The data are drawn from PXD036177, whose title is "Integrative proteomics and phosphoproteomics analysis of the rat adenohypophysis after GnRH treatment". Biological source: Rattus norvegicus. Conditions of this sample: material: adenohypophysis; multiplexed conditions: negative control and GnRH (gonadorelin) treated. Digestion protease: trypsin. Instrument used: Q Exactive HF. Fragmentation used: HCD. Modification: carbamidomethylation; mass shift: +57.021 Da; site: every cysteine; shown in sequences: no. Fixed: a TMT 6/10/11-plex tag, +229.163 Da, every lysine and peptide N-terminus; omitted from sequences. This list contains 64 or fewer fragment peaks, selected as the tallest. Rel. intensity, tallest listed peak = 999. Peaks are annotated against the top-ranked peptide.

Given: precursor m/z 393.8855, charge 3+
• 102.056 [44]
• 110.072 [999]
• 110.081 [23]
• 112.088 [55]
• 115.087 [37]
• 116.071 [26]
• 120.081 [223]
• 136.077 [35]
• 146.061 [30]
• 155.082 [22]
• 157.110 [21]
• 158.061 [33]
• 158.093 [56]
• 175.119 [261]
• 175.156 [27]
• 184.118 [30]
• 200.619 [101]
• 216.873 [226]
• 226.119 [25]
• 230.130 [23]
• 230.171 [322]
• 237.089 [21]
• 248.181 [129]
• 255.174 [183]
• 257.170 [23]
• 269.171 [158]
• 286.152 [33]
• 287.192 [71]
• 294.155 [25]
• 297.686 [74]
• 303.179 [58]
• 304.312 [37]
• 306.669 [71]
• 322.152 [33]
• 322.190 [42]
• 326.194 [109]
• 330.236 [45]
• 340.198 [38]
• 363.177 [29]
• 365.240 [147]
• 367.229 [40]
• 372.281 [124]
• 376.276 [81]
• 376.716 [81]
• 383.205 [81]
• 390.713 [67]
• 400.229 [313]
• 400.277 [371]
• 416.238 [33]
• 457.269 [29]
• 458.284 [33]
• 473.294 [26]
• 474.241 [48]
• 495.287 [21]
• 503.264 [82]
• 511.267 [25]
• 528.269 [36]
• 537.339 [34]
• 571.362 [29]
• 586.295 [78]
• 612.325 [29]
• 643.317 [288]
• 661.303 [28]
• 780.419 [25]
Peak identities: 175.119 is y1 +R, 303.179 is y3 +GA, 400.229 is y4 +P, 200.619 is y4 2+, 586.295 is y6 +GE, 643.317 is y7 +G, 287.192 is b1 +G, 400.277 is b2 +L, 537.339 is b3 +H, 269.171 is b3 2+, 297.686 is b4 2+ +G, 326.194 is b5 2+ +G, 780.419 is b6 +E, 390.713 is b6 2+, 503.264 is b9 2+ +PGA, 157.110 is y1-H2O, 158.093 is y1-NH3, 286.152 is y3-NH3, 383.205 is y4-NH3, 511.267 is y5-H2O, 372.281 is a2, 155.082 is PG internal, 226.119 is PGA internal, 102.056 is immonium E, 110.072 is immonium H, 112.088 is immonium R-NH3, 230.171 is intact tag
Sequences that fit:
- GLHGGEPGAR (high, 99%)
PTMs: only the fixed ones
Elemental formula: C47[13C]4H83N16[15N]O15
Calculated mass: 1178.6359 Da
Precursor mass error: -1.0 ppm
Matched intensity: 66%
Cleavages seen: 8 of 9
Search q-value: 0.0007
Taxon: Rattus norvegicus
Measured neutral mass: 1178.635 Da